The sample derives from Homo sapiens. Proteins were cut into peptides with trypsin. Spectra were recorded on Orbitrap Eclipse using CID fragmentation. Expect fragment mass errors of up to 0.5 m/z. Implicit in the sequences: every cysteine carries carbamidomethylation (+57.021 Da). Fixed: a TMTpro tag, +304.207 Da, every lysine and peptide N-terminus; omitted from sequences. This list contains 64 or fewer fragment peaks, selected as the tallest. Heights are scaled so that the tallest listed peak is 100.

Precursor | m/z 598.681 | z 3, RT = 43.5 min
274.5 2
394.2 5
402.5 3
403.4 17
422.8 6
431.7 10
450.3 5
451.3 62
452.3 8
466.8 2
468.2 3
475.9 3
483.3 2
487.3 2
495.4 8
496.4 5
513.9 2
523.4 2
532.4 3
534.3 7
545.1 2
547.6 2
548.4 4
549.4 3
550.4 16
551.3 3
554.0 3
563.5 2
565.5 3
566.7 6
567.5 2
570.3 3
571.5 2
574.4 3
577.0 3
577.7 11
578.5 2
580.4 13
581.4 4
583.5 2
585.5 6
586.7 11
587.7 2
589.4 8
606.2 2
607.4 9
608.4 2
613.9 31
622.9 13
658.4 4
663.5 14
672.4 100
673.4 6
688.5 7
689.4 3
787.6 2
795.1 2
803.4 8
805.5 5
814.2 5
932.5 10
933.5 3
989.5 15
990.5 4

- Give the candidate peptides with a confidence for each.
  * GGAVVDEGPTGVK: 99%

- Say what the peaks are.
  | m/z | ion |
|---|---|
| 403.4 | y_5²⁺ |
| 431.7 | y_6²⁺ |
| 451.3 | y_1 |
| 452.3 | y_1+i |
| 466.8 | b_7²⁺ |
| 495.4 | b_8²⁺ |
| 532.4 | y_2-H2O |
| 550.4 | y_2 |
| 551.3 | y_2+i |
| 554.0 | y_8²⁺ |
| 589.4 | b_4 or y_3-H2O |
| 607.4 | y_3 |
| 608.4 | y_3+i |
| 613.9 | b_11-H2O²⁺ |
| 622.9 | b_11²⁺ |
| 663.5 | b_12-H2O²⁺ |
| 672.4 | b_12²⁺ |
| 803.4 | b_6 |
| 805.5 | y_5 |
| 932.5 | b_7 |
| 933.5 | b_7+i |
| 989.5 | b_8 |
| 990.5 | b_8+i |

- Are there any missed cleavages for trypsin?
  Zero.

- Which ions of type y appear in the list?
  y1, y2, y3, y5, y6 and y8.

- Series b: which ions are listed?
  b6, b7, b8, b11 and b12.